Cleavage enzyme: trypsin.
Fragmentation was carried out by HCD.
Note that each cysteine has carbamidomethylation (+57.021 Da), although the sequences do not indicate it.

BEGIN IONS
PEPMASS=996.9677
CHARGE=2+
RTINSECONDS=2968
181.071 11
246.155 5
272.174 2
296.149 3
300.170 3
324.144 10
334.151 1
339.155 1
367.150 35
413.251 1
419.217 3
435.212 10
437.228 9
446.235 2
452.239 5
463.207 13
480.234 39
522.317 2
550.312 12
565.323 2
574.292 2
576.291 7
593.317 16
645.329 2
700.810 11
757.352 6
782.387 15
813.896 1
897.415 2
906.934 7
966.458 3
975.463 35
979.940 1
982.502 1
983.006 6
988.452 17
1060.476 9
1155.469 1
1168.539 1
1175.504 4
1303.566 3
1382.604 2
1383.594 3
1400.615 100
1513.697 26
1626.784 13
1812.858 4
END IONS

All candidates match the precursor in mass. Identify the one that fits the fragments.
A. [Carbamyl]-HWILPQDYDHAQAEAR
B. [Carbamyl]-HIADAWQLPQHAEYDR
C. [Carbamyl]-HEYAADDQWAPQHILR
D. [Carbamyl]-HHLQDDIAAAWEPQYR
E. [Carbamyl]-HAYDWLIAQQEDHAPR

Option A.

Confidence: 99%
Assignments: y12 (1400.615), b3 (480.234), b2 (367.150), y13 (1513.697), parent-NH3²⁺ (988.452), b4 (593.317), y7 (782.387), y14 (1626.784), b1 (181.071), y12²⁺ (700.810), y9 (1060.476), y15²⁺ (906.934), y13²⁺ (757.352), a3 (452.239), y2 (246.155), y10 (1175.504), y15 (1812.858), int WI (300.170), y12-NH3 (1383.594), y11 (1303.566), y12-H2O (1382.604), y6 (645.329), y8 (897.415), y5 (574.292), int WI-CO (272.174), y4 (446.235), a4 (565.323), a2 (339.155), int WIL (413.251), y14²⁺ (813.896)